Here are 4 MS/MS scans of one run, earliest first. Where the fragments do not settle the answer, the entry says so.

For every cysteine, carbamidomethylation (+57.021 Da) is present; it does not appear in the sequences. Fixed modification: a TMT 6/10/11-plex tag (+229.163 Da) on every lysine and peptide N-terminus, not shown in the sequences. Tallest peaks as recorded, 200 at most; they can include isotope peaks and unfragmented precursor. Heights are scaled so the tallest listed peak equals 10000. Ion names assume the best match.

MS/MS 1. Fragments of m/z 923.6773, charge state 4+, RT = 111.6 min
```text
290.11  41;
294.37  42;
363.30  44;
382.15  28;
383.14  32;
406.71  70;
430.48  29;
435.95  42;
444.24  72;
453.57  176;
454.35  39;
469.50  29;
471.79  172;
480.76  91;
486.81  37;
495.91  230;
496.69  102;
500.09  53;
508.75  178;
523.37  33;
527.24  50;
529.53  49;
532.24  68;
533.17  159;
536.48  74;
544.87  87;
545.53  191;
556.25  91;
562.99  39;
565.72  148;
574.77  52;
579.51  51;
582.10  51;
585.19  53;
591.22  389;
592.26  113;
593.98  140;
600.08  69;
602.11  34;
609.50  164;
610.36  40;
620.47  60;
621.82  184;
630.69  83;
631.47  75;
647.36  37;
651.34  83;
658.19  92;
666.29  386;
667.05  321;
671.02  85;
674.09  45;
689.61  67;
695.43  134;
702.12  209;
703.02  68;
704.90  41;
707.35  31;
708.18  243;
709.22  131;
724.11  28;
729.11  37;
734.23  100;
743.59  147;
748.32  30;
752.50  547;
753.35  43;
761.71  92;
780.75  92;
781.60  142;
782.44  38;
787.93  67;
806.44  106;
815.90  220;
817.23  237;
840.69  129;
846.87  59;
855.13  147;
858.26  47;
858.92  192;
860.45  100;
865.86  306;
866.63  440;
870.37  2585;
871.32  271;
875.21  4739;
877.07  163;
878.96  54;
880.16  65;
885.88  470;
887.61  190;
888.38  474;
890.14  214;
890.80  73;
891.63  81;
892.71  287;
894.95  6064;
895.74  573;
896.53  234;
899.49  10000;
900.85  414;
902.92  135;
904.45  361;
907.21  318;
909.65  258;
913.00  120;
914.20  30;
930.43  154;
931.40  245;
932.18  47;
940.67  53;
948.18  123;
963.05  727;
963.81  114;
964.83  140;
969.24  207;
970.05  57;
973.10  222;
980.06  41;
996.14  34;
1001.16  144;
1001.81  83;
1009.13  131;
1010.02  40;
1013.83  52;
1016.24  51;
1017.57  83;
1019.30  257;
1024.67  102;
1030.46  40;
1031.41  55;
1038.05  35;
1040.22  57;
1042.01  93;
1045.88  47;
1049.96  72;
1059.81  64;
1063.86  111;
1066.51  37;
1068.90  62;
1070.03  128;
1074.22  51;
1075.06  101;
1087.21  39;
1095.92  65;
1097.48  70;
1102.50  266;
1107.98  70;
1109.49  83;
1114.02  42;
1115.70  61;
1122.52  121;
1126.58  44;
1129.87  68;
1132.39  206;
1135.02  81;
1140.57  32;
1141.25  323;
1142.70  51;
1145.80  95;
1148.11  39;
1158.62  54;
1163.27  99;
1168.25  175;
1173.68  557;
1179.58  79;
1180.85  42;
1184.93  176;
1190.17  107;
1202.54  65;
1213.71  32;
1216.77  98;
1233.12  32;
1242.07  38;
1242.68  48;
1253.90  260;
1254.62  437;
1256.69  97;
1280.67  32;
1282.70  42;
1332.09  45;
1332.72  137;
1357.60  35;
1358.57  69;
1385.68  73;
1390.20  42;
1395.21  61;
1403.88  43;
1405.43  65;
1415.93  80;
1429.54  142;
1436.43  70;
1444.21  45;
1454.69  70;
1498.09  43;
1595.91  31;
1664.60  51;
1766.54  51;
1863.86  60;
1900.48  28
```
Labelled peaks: none
Potential peptides: unassigned

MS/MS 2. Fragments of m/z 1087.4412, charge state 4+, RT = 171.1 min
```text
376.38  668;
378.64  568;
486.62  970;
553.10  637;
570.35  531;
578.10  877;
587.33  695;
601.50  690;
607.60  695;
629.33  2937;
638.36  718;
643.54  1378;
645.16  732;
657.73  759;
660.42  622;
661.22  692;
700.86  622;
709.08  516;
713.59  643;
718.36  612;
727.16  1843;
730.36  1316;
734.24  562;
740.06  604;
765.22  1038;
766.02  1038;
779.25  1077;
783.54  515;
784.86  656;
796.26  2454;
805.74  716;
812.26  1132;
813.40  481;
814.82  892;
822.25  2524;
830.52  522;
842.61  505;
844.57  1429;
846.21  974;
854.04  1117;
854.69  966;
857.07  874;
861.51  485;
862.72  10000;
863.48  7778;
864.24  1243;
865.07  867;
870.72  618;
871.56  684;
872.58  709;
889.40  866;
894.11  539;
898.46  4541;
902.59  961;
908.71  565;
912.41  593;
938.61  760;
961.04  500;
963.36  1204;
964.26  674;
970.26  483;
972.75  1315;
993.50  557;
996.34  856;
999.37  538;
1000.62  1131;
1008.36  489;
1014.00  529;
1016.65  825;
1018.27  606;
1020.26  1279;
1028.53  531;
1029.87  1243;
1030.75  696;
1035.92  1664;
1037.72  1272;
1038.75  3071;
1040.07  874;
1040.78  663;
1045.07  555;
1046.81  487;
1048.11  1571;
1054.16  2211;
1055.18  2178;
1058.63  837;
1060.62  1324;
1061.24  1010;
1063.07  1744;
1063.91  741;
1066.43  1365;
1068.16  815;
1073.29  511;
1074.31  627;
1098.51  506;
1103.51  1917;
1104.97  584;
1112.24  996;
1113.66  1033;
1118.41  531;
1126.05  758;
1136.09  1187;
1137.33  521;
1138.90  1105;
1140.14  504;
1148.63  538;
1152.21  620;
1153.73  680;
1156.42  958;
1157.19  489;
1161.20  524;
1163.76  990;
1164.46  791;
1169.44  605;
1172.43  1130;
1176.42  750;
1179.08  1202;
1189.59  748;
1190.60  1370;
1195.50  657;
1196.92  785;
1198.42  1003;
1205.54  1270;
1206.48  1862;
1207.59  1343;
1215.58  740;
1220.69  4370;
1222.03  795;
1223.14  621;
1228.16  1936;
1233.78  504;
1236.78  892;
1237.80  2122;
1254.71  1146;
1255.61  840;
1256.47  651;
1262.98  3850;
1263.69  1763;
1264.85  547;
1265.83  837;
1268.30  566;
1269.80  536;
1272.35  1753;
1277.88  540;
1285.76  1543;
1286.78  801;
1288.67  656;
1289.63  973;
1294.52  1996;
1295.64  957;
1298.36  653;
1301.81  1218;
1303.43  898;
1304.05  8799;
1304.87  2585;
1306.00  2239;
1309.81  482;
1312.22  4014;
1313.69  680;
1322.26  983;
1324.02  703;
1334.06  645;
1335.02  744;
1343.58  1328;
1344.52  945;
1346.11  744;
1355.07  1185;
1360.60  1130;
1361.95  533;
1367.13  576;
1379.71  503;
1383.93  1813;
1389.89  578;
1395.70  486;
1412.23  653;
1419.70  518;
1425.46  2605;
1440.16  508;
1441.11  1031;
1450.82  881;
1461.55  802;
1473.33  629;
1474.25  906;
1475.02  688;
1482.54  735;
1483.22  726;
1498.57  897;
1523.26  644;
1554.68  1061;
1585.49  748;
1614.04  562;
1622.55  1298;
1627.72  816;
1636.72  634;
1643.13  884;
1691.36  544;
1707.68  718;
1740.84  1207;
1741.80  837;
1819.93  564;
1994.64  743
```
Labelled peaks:
* 1304.05 = y23(2+)
* 1262.98 = b21-18(2+)
* 629.33 = b5
* 1425.46 = y25(2+)
* 1103.51 = b9
* 1272.35 = b21(2+)
* 1063.07 = parent-98(4+)
* 844.57 = b7
* 730.36 = b6
* 1622.55 = y28(2+)
* 1740.84 = b14
* 1355.07 = b23-98(2+)
* 1172.43 = b10-98 or b19(2+)
* 1360.60 = y24(2+)
* 1156.42 = y10
* 1498.57 = b12
* 1236.78 = b20(2+)
* 1058.63 = b18-98(2+) or y19-18(2+)
* 1741.80 = b14 M+1
* 1627.72 = b13
* 1707.68 = y15
* 661.22 = y6
* 912.41 = y8
Potential peptides:
- AASGITNQMS(ph)IDELSPCEEEAPS(ph)SPAEDEHNQN(deam)GNLD | about even
- AASGITNQMS(ph)IDELSPCEEEAPS(ph)SPAEDEHN(deam)QNGNLD | less likely
- AASGITNQMS(ph)IDELSPCEEEAPS(ph)SPAEDEHNQNGN(deam)LD | less likely

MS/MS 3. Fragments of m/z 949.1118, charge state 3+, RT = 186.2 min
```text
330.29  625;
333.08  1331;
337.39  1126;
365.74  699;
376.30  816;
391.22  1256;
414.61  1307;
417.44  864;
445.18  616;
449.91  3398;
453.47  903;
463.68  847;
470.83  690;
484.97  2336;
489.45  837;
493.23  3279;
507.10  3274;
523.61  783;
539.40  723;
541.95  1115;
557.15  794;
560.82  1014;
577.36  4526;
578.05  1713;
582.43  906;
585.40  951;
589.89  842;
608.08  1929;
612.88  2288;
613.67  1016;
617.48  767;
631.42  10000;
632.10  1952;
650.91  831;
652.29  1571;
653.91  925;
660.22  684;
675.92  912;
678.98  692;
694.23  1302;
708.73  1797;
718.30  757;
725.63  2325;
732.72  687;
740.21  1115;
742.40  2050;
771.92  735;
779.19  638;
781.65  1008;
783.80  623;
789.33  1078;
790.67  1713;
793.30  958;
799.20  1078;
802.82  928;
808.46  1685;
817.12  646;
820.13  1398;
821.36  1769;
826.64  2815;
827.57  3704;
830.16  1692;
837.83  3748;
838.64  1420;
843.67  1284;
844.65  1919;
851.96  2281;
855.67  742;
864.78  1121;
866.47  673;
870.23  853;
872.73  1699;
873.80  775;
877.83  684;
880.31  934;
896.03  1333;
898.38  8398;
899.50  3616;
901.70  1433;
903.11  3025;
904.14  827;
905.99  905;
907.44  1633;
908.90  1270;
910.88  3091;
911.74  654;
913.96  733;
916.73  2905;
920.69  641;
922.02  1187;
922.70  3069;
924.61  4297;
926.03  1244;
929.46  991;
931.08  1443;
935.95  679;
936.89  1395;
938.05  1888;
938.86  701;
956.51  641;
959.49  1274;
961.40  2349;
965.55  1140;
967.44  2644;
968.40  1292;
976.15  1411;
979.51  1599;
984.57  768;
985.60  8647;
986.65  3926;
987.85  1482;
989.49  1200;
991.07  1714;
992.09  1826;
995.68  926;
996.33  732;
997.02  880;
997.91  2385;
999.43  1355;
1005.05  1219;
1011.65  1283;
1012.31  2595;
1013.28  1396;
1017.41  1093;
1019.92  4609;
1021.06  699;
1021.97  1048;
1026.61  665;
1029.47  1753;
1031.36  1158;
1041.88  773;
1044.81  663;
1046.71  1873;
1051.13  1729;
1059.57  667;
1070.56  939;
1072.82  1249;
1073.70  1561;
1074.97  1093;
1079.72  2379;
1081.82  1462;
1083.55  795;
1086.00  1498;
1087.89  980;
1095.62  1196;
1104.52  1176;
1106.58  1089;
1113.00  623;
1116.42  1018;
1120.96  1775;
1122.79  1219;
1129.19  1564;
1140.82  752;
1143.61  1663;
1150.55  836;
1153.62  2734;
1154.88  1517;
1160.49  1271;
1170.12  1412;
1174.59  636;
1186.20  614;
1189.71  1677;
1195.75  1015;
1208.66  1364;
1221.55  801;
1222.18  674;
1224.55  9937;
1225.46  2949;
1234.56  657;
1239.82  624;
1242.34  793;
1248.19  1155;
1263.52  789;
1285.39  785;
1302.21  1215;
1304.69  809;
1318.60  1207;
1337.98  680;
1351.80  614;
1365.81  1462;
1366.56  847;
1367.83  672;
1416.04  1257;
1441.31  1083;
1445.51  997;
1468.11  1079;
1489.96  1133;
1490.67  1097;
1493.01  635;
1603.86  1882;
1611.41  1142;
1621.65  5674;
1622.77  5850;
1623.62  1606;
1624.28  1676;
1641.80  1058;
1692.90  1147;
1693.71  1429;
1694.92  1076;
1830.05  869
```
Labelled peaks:
* 631.42 = b5
* 1224.55 = b12
* 985.60 = b9
* 898.38 = b8
* 1622.77 = y17 M+1
* 1621.65 = y17
* 986.65 = b9 M+1
* 827.57 = b7
* 899.50 = b8 M+1
* 449.91 = b8(2+) or y9-17(2+)
* 493.23 = b9(2+)
* 507.10 = y5
* 1225.46 = b12 M+1
* 1153.62 = b11
* 1029.47 = y11
* 333.08 = y3
* 908.90 = b18(2+)
* 1116.42 = y12
Potential peptides:
- ASTAAPVASPAAPS(ph)PGSSGGGGFFSSLSN | about even
- ASTAAPVASPAAPSPGSS(ph)GGGGFFSSLSN | less likely
- ASTAAPVASPAAPSPGS(ph)SGGGGFFSSLSN | less likely
Positional isomers that this scan does not fully resolve.

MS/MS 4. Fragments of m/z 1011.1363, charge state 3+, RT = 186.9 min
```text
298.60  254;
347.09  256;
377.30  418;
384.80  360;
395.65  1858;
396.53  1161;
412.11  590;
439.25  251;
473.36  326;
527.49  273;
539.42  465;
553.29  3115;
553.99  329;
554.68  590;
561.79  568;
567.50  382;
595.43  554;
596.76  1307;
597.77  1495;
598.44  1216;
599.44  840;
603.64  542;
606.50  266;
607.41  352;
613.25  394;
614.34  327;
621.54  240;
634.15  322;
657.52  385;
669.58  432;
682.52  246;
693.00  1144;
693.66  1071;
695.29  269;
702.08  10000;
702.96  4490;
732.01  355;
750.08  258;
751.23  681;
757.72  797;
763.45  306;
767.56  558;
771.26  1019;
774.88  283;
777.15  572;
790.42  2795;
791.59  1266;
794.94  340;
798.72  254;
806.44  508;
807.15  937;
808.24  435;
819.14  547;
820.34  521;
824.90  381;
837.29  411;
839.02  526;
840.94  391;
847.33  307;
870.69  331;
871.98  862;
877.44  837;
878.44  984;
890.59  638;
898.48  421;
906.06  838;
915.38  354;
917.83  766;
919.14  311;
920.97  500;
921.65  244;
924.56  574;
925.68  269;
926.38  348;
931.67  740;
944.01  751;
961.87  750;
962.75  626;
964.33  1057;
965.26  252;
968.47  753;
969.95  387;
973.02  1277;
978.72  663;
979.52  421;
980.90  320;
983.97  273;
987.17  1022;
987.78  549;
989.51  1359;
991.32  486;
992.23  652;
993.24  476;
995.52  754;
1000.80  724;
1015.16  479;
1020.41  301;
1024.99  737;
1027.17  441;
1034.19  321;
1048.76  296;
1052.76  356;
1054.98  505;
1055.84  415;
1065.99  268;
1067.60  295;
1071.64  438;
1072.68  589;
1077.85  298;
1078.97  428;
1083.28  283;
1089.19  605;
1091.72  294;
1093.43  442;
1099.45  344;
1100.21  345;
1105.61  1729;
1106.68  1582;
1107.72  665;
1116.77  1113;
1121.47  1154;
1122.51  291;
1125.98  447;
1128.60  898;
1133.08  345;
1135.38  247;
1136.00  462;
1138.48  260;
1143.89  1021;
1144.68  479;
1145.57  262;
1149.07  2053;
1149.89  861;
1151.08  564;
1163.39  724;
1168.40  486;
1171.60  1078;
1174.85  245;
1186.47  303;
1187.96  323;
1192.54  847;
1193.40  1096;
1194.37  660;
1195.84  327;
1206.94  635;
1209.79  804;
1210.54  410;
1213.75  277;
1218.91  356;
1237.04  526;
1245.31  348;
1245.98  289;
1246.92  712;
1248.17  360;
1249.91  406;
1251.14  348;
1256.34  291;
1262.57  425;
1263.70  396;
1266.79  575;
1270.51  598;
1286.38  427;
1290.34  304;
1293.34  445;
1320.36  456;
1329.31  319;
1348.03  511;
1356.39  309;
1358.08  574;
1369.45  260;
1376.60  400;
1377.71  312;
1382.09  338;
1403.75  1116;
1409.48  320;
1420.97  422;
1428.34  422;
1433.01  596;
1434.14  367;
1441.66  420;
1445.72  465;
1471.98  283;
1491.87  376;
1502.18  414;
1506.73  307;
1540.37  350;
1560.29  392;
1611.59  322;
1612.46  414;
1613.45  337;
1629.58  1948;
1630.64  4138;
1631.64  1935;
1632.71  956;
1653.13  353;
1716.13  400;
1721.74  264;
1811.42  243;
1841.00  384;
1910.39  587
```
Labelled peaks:
* 702.08 = y11(2+)
* 553.29 = y8(2+)
* 790.42 = y5
* 1629.58 = b12
* 395.65 = y5(2+)
* 1105.61 = y8
* 596.76 = y9(2+)
* 791.59 = y5 M+1
* 1121.47 = b18(2+) or b19-98(2+)
* 693.00 = y11-18(2+)
* 1193.40 = b8
* 693.66 = y4 or y11-17(2+)
* 964.33 = b15(2+)
* 771.26 = b11-18(2+) or b11-17(2+)
* 1192.54 = y9
* 877.44 = y6
* 1209.79 = b20-18(2+)
* 1194.37 = b8 M+1
* 539.42 = y2
Potential peptides:
- YAYFN(deam)GCSSPT(ph)APLSPMSPPGYK | highly likely

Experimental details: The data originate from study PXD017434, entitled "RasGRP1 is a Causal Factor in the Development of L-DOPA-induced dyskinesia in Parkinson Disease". The analysed material came from Mus musculus. Digested with trypsin. Acquired on Orbitrap Fusion with CID. Fragment m/z values are accurate only to about 0.5.